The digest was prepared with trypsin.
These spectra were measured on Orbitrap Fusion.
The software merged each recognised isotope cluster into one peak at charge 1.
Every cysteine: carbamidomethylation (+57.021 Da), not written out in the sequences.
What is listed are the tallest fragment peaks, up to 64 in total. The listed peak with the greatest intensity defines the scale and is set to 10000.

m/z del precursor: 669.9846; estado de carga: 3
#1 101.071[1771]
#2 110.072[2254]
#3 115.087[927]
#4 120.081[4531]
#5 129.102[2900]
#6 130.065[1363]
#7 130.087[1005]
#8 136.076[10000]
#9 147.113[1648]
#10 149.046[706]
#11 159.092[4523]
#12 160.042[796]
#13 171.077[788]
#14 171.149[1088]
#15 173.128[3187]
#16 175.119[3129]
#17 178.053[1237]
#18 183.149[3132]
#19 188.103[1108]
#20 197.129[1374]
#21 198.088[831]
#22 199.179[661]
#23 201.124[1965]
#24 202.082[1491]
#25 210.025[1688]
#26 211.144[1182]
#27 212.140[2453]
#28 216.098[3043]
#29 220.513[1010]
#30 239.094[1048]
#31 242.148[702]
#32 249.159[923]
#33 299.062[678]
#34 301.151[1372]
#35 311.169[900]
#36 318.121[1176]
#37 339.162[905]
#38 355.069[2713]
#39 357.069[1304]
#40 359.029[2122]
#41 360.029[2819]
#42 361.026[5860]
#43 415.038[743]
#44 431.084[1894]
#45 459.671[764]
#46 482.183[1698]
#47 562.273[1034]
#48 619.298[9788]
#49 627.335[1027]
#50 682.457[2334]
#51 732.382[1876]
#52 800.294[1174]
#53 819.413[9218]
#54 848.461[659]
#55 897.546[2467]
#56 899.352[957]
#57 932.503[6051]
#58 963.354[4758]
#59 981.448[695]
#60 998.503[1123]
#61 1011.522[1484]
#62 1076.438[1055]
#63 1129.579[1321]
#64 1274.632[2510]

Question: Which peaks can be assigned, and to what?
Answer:
- 110.072: Imm-H
- 136.076: Imm-Y
- 175.119: y1
- 318.121: y2-17
- 482.183: b8^2
- 562.273: y4
- 619.298: y5
- 732.382: y6
- 800.294: b7
- 819.413: y7
- 932.503: y8
- 963.354: b8
- 1076.438: b9

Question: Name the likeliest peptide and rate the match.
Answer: TM[+15.9949]HNEGNYIISLGNLCR (0.99)

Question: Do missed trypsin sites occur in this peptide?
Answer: Count: 0.

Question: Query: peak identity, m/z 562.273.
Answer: Ion y4 is the peak at m/z 562.273: the last 4 residues (NLCR), charge 1+.

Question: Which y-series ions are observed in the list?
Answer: y1, y4, y5, y6, y7 and y8.